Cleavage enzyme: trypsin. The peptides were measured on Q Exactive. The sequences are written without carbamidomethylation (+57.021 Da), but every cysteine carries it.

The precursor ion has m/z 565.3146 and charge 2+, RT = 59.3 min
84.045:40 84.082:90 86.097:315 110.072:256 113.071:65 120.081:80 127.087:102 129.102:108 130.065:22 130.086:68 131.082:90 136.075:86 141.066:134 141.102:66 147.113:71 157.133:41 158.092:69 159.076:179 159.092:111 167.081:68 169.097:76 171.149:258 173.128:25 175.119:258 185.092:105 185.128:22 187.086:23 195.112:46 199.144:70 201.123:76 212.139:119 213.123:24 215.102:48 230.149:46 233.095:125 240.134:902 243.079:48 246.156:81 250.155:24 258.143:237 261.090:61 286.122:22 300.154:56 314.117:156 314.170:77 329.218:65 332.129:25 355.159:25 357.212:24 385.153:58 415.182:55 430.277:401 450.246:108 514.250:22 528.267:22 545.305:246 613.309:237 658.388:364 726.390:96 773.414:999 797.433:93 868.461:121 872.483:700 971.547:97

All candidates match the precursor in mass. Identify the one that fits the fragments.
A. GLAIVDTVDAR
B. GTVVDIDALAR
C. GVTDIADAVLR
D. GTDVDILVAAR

B, peptide GTVVDIDALAR. The b and y ion matches total 2 for A, 11 for B, 3 for C and 4 for D.

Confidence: 99%
Ions assigned:
  86.10 imm(L/I)
  131.08 a2
  141.07 b2-H2O
  157.13 internal-AL-CO
  158.09 y1-NH3
  159.08 b2
  171.15 internal-VV-CO
  173.13 internal-TV-CO
  175.12 y1
  185.13 internal-AL
  199.14 internal-VV
  201.12 internal-TV
  215.10 internal-VD
  230.15 a3
  240.13 b3-H2O
  246.16 y2
  258.14 b3
  300.15 internal-IDA
  314.17 internal-VVD
  329.22 a4
  357.21 b4
  415.18 internal-DIDA
  430.28 y4
  545.31 y5
  658.39 y6
  773.41 y7
  872.48 y8
  971.55 y9